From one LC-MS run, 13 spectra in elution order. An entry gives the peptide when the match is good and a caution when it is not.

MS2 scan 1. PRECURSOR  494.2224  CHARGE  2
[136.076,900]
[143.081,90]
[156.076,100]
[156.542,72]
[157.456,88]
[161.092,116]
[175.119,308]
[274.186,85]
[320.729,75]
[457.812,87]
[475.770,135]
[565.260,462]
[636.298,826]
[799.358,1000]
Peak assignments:
175.119 → y(1)
274.186 → y(2)
565.260 → y(4)
636.298 → y(5)
799.358 → y(6)
161.092 → a(2)
136.076 → imm. Y
Potential peptides: {"STYAMC[Carbamidomethyl]VR": 0.99}
Organism: Mus musculus | Observed mass: 986.430 Da | Residues the ladder does not order: S1-T2, M5-C6

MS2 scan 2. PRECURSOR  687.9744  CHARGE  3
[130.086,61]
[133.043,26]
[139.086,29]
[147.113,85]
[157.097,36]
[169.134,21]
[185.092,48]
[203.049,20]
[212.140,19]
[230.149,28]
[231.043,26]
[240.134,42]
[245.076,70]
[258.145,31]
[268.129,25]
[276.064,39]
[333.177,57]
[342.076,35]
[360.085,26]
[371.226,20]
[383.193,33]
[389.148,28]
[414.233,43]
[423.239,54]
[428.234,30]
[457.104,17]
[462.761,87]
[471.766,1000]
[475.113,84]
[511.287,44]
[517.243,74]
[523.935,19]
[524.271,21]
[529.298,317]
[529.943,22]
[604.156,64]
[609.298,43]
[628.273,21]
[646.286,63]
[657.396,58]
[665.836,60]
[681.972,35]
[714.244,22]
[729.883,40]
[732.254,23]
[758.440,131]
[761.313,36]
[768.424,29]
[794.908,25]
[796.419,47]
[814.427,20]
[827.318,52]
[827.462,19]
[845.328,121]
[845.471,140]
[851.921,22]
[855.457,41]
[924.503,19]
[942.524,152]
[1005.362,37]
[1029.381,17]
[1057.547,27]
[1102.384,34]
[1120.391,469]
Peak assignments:
147.113 → y(1)
333.177 → y(3)
529.298 → y(5)
657.396 → y(6)
758.440 → y(7)
845.471 → y(8)
423.239 → y(8)++
942.524 → y(9)
471.766 → y(9)++
1057.547 → y(10)
609.298 → y(11)++
665.836 → y(12)++
729.883 → y(13)++
851.921 → y(15)++
231.043 → b(2)
360.085 → b(3)
475.113 → b(4)
604.156 → b(5)
732.254 → b(6)
845.328 → b(7)
1005.362 → b(8)
1120.391 → b(9)
130.086 → y(1)-NH3
258.145 → y(2)-H2O
414.233 → y(4)-H2O
511.287 → y(5)-H2O
827.462 → y(8)-H2O
462.761 → y(9)-H2O++
342.076 → b(3)-H2O
457.104 → b(4)-H2O
714.244 → b(6)-H2O
827.318 → b(7)-H2O
1102.384 → b(9)-H2O
203.049 → a(2)
681.972 → parent-H2O+++
157.097 → internal-VG
185.092 → internal-PS
212.140 → internal-TK-H2O
230.149 → internal-TK
245.076 → internal-ED
276.064 → internal-C[Carbamidomethyl]D
371.226 → internal-EKL
383.193 → internal-PVGE
389.148 → internal-LC[Carbamidomethyl]D
517.243 → internal-KLC[Carbamidomethyl]D
133.043 → imm. C(cam)
Potential peptides: {"C[Pyro-carbamidomethyl]SEDEKLC[Carbamidomethyl]DPSTKPVGEK": 0.75}
Observed mass: 2060.901 Da

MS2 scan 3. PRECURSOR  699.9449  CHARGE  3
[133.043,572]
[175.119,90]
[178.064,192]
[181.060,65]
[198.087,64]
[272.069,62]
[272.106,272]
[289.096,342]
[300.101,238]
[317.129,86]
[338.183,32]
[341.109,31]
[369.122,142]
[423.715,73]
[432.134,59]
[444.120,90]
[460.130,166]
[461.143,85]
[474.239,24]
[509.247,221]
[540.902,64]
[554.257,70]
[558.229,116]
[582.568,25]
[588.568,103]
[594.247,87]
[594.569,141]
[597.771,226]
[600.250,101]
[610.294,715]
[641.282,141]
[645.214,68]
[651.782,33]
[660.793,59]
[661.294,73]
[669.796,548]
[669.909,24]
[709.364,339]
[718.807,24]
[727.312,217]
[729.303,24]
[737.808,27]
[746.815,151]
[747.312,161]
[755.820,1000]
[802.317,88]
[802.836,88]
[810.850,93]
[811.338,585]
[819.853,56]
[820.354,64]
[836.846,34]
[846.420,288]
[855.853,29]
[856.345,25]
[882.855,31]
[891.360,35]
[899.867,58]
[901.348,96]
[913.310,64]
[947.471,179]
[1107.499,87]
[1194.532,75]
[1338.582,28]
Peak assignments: none made
Potential peptides: no confident match
Observed mass: 2096.813 Da

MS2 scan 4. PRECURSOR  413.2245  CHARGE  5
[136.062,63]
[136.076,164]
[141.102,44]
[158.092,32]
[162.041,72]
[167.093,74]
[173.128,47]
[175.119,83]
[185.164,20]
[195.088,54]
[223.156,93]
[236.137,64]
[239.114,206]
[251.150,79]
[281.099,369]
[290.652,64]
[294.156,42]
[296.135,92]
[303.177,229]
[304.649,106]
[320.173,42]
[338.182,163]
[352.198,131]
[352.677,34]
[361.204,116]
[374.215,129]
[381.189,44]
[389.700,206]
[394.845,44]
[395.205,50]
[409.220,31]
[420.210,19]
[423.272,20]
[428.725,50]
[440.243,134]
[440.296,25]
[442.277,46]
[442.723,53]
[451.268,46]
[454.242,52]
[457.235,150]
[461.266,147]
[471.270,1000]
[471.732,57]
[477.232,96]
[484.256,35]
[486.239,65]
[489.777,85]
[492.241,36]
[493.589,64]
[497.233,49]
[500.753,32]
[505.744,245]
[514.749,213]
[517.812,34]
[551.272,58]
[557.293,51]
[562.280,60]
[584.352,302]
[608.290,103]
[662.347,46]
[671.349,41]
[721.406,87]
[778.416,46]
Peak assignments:
175.119 → y(1)
303.177 → y(3)
374.215 → y(4)
471.270 → y(5)
236.137 → y(5)++
584.352 → y(6)
721.406 → y(7)
461.266 → y(9)++
517.812 → y(10)++
608.290 → b(5)
304.649 → b(5)++
389.700 → b(7)++
514.749 → b(9)++
671.349 → b(12)++
493.589 → b(13)+++
158.092 → y(1)-NH3
454.242 → y(5)-NH3
296.135 → b(5)-NH3++
352.677 → b(6)-NH3++
381.189 → b(7)-NH3++
505.744 → b(9)-H2O++
562.280 → b(10)-H2O++
662.347 → b(12)-H2O++
223.156 → internal-HL-CO
239.114 → internal-TH
251.150 → internal-HL
320.173 → internal-VTH-H2O
338.182 → internal-VTH
352.198 → internal-THI
451.268 → internal-LVTH
136.076 → imm. Y
Potential peptides: {"[Carbamidomethyl]-KGNNHLGYSLVTHIPAGAR": 0.50, "KGNNH[Carbamidomethyl]LGYSLVTHIPAGAR": 0.10, "K[Carbamidomethyl]GNNHLGYSLVTHIPAGAR": 0.10}
Observed mass: 2061.086 Da

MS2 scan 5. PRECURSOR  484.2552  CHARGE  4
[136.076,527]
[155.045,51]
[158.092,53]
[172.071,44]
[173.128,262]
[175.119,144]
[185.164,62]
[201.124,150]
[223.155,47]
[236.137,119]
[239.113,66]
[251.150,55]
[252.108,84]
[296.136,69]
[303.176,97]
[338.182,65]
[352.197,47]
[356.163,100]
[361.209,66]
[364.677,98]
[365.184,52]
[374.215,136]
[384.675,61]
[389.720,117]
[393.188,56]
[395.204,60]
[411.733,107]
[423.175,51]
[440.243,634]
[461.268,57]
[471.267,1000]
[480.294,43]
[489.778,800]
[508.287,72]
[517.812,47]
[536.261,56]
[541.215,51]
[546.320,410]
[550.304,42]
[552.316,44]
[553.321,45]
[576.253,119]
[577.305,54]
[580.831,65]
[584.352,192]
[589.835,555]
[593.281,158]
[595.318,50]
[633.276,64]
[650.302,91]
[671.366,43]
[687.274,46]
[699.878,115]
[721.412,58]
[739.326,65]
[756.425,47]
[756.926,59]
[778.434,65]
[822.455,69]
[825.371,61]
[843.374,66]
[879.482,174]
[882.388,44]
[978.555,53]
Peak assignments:
175.119 → y(1)
303.176 → y(3)
374.215 → y(4)
471.267 → y(5)
236.137 → y(5)++
584.352 → y(6)
778.434 → y(7)
389.720 → y(7)++
879.482 → y(8)
440.243 → y(8)++
978.555 → y(9)
489.778 → y(9)++
546.320 → y(10)++
589.835 → y(11)++
671.366 → y(12)++
699.878 → y(13)++
756.425 → y(14)++
550.304 → y(15)+++
172.071 → b(2)
423.175 → b(4)
536.261 → b(5)
593.281 → b(6)
843.374 → b(8)
158.092 → y(1)-NH3
580.831 → y(11)-H2O++
155.045 → b(2)-NH3
576.253 → b(6)-NH3
825.371 → b(8)-H2O
173.128 → internal-SL-CO
201.124 → internal-SL
223.155 → internal-HL-CO
251.150 → internal-HL
252.108 → internal-NH
296.136 → internal-TH[Carbamidomethyl]
395.204 → internal-VTH[Carbamidomethyl]
508.287 → internal-LVTH[Carbamidomethyl]
136.076 → imm. Y
756.926 → y(14)++ 13C
Potential peptides: {"GNNHLGYSLVTH[Carbamidomethyl]IPAGAR": 0.70}
Observed mass: 1932.992 Da

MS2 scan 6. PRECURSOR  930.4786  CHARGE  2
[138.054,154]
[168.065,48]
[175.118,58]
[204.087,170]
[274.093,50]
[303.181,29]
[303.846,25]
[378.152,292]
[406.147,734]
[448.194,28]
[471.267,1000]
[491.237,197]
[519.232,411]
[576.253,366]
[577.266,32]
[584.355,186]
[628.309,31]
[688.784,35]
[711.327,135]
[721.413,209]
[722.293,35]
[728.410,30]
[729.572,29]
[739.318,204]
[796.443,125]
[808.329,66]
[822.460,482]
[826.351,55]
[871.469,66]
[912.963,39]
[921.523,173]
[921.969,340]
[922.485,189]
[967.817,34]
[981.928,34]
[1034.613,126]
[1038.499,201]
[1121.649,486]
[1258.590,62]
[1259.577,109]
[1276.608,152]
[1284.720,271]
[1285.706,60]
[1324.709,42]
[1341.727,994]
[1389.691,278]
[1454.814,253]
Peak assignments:
175.118 → y(1)
303.181 → y(3)
471.267 → y(5)
584.355 → y(6)
721.413 → y(7)
822.460 → y(8)
921.523 → y(9)
1034.613 → y(10)
1121.649 → y(11)
1284.720 → y(12)
1341.727 → y(13)
1454.814 → y(14)
796.443 → y(15)++
406.147 → b(4)
519.232 → b(5)
576.253 → b(6)
739.318 → b(7)
826.351 → b(8)
1038.499 → b(10)
1276.608 → b(12)
1389.691 → b(13)
1324.709 → y(13)-NH3
722.293 → b(7)-NH3
808.329 → b(8)-H2O
1258.590 → b(12)-H2O
1259.577 → b(12)-NH3
378.152 → a(4)
491.237 → a(5)
711.327 → a(7)
921.969 → parent-NH3++
Potential peptides: {"GN[Ammonia-loss]NHLGYSLVTHIPAGAR": 0.35, "GNN[Ammonia-loss]HLGYSLVTHIPAGAR": 0.35}
Observed mass: 1858.943 Da

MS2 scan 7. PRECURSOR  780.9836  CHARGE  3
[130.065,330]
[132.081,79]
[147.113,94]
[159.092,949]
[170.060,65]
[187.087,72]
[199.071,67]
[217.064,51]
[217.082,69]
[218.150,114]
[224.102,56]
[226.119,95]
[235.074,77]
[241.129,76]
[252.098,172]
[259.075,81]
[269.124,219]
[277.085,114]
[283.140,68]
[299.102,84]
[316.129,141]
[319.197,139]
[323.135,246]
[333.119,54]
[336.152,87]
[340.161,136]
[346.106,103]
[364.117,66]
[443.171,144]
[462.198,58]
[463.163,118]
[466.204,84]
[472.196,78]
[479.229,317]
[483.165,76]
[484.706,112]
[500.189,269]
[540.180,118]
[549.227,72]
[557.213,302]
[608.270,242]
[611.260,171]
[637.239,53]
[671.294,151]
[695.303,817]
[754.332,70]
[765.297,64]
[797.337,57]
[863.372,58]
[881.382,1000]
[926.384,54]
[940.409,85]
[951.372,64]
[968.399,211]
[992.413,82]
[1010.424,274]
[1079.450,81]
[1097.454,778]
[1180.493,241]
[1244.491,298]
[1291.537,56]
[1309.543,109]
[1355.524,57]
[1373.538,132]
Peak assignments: none made
Potential peptides: no confident match
Observed mass: 2339.929 Da

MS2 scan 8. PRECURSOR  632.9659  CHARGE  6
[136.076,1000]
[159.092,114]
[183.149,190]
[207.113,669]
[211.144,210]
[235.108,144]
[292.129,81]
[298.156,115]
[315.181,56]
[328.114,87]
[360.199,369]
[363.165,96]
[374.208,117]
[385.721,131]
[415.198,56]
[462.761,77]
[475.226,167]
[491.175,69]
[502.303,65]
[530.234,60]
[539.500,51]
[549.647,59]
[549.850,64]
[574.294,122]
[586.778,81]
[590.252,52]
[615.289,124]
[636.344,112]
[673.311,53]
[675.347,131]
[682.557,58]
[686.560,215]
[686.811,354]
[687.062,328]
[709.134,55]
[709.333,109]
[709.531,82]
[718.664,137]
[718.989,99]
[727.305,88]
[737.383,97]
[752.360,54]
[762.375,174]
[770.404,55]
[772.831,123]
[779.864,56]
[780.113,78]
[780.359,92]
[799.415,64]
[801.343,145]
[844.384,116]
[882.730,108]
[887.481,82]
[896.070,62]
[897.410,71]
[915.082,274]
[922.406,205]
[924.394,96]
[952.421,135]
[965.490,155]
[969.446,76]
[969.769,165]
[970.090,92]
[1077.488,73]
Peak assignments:
360.199 → y(3)
475.226 → y(4)
574.294 → y(5)
675.347 → y(6)
762.375 → y(7)
922.406 → y(8)
530.234 → y(9)++
586.778 → y(10)++
772.831 → y(13)++
952.421 → y(16)++
1077.488 → y(18)++
718.664 → y(18)+++
844.384 → y(21)+++
882.730 → y(22)+++
915.082 → y(23)+++
235.108 → b(2)
363.165 → b(3)
887.481 → b(7)
207.113 → a(2)
183.149 → internal-PL-CO
211.144 → internal-PL
292.129 → internal-YQ
315.181 → internal-WK
328.114 → internal-PDD
374.208 → internal-PLY
491.175 → internal-YPDD
502.303 → internal-KPLY
727.305 → internal-PDDYVH
136.076 → imm. Y
159.092 → imm. W
Potential peptides: {"AYQWKPLYPDDYVHISSK[Carbamidomethyl]PC[Carbamidomethyl]DLHC[Carbamidomethyl]STVDGQR": 0.40, "AYQWKPLYPDDYVHISSKPC[Carbamidomethyl]D[Carbamidomethyl]LHC[Carbamidomethyl]STVDGQR": 0.15, "AYQWKPLYPDDYVHISSKPC[Carbamidomethyl]DLH[Carbamidomethyl]C[Carbamidomethyl]STVDGQR": 0.10}
Observed mass: 3791.752 Da

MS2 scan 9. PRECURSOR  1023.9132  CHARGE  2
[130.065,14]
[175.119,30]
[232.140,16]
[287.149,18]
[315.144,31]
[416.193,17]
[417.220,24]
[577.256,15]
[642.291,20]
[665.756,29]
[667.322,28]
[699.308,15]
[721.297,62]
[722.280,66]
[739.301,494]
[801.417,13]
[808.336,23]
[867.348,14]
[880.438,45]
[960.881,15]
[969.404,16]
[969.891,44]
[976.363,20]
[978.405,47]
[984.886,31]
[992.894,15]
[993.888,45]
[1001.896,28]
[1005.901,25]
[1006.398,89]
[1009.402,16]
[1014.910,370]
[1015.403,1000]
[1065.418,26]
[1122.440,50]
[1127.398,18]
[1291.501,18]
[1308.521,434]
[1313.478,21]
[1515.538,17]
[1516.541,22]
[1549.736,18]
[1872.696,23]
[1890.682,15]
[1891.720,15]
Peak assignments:
175.119 → y(1)
232.140 → y(2)
417.220 → y(4)
577.256 → y(5)
721.297 → y(7)
808.336 → y(8)
1065.418 → y(10)
1122.440 → y(11)
1308.521 → y(12)
315.144 → b(2)
416.193 → b(3)
739.301 → b(6)
1872.696 → b(17)
1291.501 → y(12)-NH3
1515.538 → y(14)-NH3
722.280 → b(6)-NH3
287.149 → a(2)
1014.910 → parent-H2O++
1015.403 → parent-NH3++
1516.541 → y(14)-NH3 13C
Potential peptides: {"QWTVSDWGPC[Carbamidomethyl]SGSC[Carbamidomethyl]GQGR + a sodium ion in place of a proton (+21.982 Da) (site open)": 0.90}
Organism: Mus musculus | Observed mass: 2045.812 Da

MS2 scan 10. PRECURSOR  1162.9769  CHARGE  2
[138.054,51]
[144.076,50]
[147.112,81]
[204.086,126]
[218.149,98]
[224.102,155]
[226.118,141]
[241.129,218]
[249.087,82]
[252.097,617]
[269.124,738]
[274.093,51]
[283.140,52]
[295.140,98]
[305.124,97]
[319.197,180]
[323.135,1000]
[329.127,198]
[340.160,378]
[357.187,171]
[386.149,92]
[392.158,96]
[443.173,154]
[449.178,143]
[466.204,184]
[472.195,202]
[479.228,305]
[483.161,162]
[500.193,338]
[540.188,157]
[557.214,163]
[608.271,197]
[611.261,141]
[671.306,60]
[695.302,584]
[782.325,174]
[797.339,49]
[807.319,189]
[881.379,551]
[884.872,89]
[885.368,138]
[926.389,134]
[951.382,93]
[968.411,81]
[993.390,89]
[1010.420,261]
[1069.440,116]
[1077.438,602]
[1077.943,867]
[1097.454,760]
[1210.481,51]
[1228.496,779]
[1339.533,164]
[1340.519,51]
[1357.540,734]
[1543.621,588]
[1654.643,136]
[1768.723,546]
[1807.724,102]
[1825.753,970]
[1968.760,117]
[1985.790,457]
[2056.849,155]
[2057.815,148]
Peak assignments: none made
Potential peptides: unassigned
Observed mass: 2323.939 Da

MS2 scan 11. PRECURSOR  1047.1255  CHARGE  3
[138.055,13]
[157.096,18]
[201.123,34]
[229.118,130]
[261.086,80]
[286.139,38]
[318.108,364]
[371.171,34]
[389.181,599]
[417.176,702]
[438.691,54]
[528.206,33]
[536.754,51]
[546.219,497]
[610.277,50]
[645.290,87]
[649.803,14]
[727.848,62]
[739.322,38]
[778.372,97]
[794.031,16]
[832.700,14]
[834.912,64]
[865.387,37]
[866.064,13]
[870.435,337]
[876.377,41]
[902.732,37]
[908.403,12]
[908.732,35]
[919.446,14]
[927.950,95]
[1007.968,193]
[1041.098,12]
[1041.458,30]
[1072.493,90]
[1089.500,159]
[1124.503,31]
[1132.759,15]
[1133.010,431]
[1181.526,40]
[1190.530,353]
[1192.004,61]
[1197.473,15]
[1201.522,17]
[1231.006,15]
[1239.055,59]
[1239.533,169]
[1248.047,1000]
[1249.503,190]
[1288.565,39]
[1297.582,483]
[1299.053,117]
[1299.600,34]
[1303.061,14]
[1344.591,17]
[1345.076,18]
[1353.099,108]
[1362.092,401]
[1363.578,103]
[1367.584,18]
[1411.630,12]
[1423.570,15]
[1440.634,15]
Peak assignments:
610.277 → y(5)
739.322 → y(6)
876.377 → y(7)
438.691 → y(7)++
1072.493 → y(9)
536.754 → y(9)++
1201.522 → y(10)
649.803 → y(11)++
727.848 → y(12)++
778.372 → y(13)++
834.912 → y(14)++
870.435 → y(15)++
927.950 → y(16)++
1007.968 → y(17)++
1089.500 → y(18)++
1133.010 → y(19)++
1190.530 → y(20)++
1248.047 → y(21)++
1297.582 → y(22)++
1362.092 → y(23)++
1411.630 → y(24)++
261.086 → b(2)
318.108 → b(3)
417.176 → b(4)
546.219 → b(5)
645.290 → b(6)
919.446 → y(16)-NH3++
1124.503 → y(19)-NH3++
1181.526 → y(20)-H2O++
1239.055 → y(21)-H2O++
1239.533 → y(21)-NH3++
1288.565 → y(22)-H2O++
1353.099 → y(23)-H2O++
528.206 → b(5)-H2O
1192.004 → b(21)-H2O++
389.181 → a(4)
1041.098 → parent-H2O+++
1041.458 → parent-NH3+++
157.096 → internal-GV
201.123 → internal-VE-CO
229.118 → internal-VE
286.139 → internal-GVE
Potential peptides: {"YD[Dehydrated]GVEVDDSYC[Carbamidomethyl]DALTRPEPVHEFC[Carbamidomethyl]AGR": 0.85}
Organism: Mus musculus | Observed mass: 3138.355 Da | Residues the ladder does not order: Y1-D2, P19-V20, F23-R27

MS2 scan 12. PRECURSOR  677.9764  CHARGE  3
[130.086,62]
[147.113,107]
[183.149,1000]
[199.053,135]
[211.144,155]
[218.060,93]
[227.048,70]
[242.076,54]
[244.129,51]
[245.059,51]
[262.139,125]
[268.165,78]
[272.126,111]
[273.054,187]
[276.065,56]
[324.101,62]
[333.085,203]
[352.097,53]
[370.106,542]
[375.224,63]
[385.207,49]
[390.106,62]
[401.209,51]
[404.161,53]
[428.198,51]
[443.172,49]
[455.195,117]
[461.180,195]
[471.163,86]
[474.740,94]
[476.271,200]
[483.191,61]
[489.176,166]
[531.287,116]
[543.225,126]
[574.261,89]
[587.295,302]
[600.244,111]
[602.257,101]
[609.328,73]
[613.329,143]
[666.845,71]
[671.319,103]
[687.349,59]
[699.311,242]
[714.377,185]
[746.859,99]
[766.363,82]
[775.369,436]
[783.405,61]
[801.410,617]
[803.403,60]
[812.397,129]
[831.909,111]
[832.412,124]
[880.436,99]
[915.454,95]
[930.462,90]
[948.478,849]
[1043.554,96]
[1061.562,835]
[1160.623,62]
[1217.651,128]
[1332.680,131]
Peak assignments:
147.113 → y(1)
262.139 → y(2)
375.224 → y(3)
476.271 → y(4)
613.329 → y(5)
714.377 → y(6)
801.410 → y(7)
401.209 → y(7)++
948.478 → y(8)
474.740 → y(8)++
1061.562 → y(9)
531.287 → y(9)++
1160.623 → y(10)
1217.651 → y(11)
609.328 → y(11)++
1332.680 → y(12)
666.845 → y(12)++
746.859 → y(13)++
775.369 → y(14)++
831.909 → y(15)++
880.436 → y(16)++
587.295 → y(16)+++
273.054 → b(2)
370.106 → b(3)
483.191 → b(4)
130.086 → y(1)-NH3
244.129 → y(2)-H2O
783.405 → y(7)-H2O
930.462 → y(8)-H2O
1043.554 → y(9)-H2O
766.363 → y(14)-H2O++
352.097 → b(3)-H2O
245.059 → a(2)
455.195 → a(4)
183.149 → internal-PI-CO
211.144 → internal-PI
218.060 → internal-GC[Carbamidomethyl]
268.165 → internal-PIG
272.126 → internal-DGV
276.065 → internal-C[Carbamidomethyl]D
333.085 → internal-GC[Carbamidomethyl]D
385.207 → internal-DGVL
390.106 → internal-GC[Carbamidomethyl]DG
428.198 → internal-PIGC[Carbamidomethyl]
543.225 → internal-PIGC[Carbamidomethyl]D
600.244 → internal-PIGC[Carbamidomethyl]DG
832.412 → y(15)++ 13C
Potential peptides: {"C[Pyro-carbamidomethyl]EPIGC[Carbamidomethyl]DGVLFSTHTLDK": 0.75}
Observed mass: 2030.907 Da

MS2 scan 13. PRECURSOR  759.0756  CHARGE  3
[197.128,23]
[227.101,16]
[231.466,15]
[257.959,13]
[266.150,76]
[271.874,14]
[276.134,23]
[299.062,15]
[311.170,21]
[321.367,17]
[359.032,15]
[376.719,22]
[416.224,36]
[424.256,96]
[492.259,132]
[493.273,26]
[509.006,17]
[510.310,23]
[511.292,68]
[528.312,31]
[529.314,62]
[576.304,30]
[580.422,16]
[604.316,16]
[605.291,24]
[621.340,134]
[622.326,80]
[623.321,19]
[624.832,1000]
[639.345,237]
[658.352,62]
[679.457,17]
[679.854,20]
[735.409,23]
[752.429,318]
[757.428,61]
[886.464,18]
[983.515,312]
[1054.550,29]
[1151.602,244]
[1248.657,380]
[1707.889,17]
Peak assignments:
416.224 → y(4)
529.314 → y(5)
658.352 → y(6)
886.464 → y(8)
983.515 → y(9)
492.259 → y(9)++
1054.550 → y(10)
1151.602 → y(11)
576.304 → y(11)++
1248.657 → y(12)
624.832 → y(12)++
197.128 → b(2)
424.256 → b(4)
511.292 → b(5)
639.345 → b(6)
752.429 → b(7)
679.854 → y(13)-H2O++
493.273 → b(5)-H2O
621.340 → b(6)-H2O
735.409 → b(7)-NH3
227.101 → internal-PE
266.150 → internal-PPA
276.134 → internal-FQ
Potential peptides: {"[Delta:H(2)C(2)]-LGLNSQLFQPPAPEVELGPSR": 0.85}
Organism: Mus musculus | Observed mass: 2274.205 Da | Residues the ladder does not order: L1-G2, L3-N4, F8-Q9, E14-V15, G18-R21

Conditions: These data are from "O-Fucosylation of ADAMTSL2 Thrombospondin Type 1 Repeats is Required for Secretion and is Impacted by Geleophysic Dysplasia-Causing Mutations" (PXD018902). Sample origin: Mus musculus. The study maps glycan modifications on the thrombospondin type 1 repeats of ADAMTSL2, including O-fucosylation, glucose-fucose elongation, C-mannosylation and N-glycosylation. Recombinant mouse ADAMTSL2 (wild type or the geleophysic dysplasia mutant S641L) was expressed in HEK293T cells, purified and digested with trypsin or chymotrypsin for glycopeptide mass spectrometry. Sample conditions: strain: HEK293T (expression host); material: purified recombinant ADAMTSL2-Myc-6xHis protein. The sample was digested using trypsin. Spectra were recorded on Q Exactive using HCD fragmentation.